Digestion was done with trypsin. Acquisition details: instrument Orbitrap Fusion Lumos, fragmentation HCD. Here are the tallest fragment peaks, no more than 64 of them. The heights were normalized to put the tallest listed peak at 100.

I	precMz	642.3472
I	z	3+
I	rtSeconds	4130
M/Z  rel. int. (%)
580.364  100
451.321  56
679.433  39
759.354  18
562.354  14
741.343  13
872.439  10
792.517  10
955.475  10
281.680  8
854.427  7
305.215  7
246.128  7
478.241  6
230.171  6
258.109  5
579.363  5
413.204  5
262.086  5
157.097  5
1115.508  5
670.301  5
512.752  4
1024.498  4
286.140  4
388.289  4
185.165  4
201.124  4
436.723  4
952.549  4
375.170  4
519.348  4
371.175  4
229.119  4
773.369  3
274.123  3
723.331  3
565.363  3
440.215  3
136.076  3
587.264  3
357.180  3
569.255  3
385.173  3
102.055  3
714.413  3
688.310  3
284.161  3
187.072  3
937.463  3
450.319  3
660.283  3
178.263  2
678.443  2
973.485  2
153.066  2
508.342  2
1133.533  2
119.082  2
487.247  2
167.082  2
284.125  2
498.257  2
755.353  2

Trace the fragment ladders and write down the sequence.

Precursor m/z = 642.3472, charge = 3+, neutral mass = 1924.020 Da.

y ions: C-terminus first, starting mass water plus a proton (19.018):
y1 451.321: +432.303 = K(+304.21)
y2 580.364: +129.043 = E
y3 679.433: +99.069 = V
y4 792.517: +113.084 = L/I
y5 952.549: +160.032 = C(+57.02)
Remaining mass between the last y ion and MH+: 972.48 = a gap of unknown composition

b ladder, starting at 1.007 for a proton, read from the N-terminus:
b? 157.097: +156.090 = a gap, perhaps R, or G + V
b? 286.140: +129.043 = E
b? 357.180: +71.040 = A
b? 587.264: +230.084 = a gap, perhaps E + T
b? 688.310: +101.046 = T
b? 759.354: +71.044 = A
b? 872.439: +113.085 = L/I
b? 973.485: +101.046 = T

Putting the steps together: [gap 156.090]EA[gap 230.084]TALTC(+57.02)LVEK(+304.21). This is not a full sequence. Leu and Ile weigh the same, so both are written L.

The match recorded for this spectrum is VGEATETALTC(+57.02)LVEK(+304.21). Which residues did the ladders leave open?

156.090 = VG (calculated 156.090)
230.084 = TE (calculated 230.090)
The peptide's calculated mass is 1924.015 Da.

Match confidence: 99%
Annotation:
Imm-E 102.055
b2 157.097
int GE 187.072
int VE-28 201.124
int VE 229.119
int C(+57.02)L-28 246.128
int GEA 258.109
int TC(+57.02) 262.086
int C(+57.02)L 274.123
y2-18^2+ 281.680
b3 286.140
tag ion 305.215
b4 357.180
int LTC(+57.02) 375.170
b5-18 440.215
y1 451.321
y2-18 562.354
b6-18 569.255
y2 580.364
b6 587.264
b7-18 670.301
y3 679.433
b7 688.310
b8-18 741.343
b8 759.354
y4 792.517
b9-18 854.427
b9 872.439
y5 952.549
b10-18 955.475
b10 973.485
b11-18 1115.508